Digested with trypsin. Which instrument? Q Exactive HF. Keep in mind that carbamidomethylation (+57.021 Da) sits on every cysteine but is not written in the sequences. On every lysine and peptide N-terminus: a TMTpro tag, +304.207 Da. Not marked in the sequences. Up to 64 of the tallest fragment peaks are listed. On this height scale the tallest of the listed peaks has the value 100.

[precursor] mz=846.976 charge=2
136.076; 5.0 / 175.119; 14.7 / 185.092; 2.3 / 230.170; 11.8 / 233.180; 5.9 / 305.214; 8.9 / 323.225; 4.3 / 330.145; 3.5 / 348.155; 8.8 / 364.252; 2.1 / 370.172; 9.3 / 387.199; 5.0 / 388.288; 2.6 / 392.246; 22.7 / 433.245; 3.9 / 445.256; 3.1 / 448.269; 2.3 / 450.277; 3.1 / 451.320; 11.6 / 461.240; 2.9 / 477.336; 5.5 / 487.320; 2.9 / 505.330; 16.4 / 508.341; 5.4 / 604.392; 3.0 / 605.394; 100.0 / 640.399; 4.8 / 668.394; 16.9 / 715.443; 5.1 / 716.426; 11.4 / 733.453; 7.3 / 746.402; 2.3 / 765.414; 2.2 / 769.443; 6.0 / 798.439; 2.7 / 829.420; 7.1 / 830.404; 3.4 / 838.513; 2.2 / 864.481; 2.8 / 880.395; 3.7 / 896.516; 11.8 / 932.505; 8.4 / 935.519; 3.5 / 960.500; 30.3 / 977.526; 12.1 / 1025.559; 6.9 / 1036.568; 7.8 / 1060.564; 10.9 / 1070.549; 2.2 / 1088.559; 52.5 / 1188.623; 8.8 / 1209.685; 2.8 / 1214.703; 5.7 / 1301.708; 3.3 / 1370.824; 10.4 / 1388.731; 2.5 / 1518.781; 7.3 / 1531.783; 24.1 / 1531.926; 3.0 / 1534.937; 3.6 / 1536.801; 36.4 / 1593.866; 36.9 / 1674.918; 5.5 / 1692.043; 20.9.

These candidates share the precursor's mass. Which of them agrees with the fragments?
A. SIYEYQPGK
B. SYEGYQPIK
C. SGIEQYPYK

A fits best. The number of matched b and y ions is 13 for A, 3 for B and 3 for C.

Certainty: 99%
Peak labels:
y1+ +K 451.320
y2+ +G 508.341
y3+ +P 605.394
y4+ +Q 733.453
y5+ +Y 896.516
y6+ +E 1025.559
y7+ +Y 1188.623
y8+ +I 1301.708
b1+ +S 392.246
b2+ +I 505.330
b3+ +Y 668.394
b5+ +EY 960.500
b6+ +Q 1088.559
y4-H2O+ 715.443
y4-NH3+ 716.426
b2-H2O+ 487.320
b6-H2O+ 1070.549
a1+ 364.252
a2+ 477.336
a3+ 640.399
a5+ 932.505
a6+ 1060.564
immonium Y 136.076
tag ion 305.214